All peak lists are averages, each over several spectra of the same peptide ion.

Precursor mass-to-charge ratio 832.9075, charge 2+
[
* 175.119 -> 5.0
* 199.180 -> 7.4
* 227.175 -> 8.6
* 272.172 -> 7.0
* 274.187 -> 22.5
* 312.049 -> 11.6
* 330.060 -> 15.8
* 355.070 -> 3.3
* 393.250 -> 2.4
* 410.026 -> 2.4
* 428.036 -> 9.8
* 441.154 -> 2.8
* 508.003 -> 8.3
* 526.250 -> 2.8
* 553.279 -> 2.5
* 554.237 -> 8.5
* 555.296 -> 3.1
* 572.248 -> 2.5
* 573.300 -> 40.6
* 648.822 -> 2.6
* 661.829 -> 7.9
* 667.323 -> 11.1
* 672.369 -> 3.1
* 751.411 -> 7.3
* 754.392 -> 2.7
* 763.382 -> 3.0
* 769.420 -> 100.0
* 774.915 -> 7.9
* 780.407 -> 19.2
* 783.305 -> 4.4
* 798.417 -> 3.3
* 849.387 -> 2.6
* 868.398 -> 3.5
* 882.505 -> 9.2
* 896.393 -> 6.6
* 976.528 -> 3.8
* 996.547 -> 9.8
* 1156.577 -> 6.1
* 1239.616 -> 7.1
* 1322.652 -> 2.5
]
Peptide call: LLTT(+79.97)C(+57.02)NIPVPSDVR [80%]; alternatively LLT(+79.97)TC(+57.02)NIPVPSDVR [15%]
These differ only in where the modification sits.
Species: Escherichia coli
Assigned peaks, taking the likeliest candidate:
175.119  y1
274.187  y2
573.300  y5
672.369  y6
769.420  y7
882.505  y8
996.547  y9
1156.577  y10
227.175  b2
783.305  b6
896.393  b7
751.411  y7-H2O
1239.616  y11-H3PO4
798.417  b7-H3PO4
199.180  a2
868.398  a7

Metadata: Organism: Escherichia coli. Fragmentation | HCD.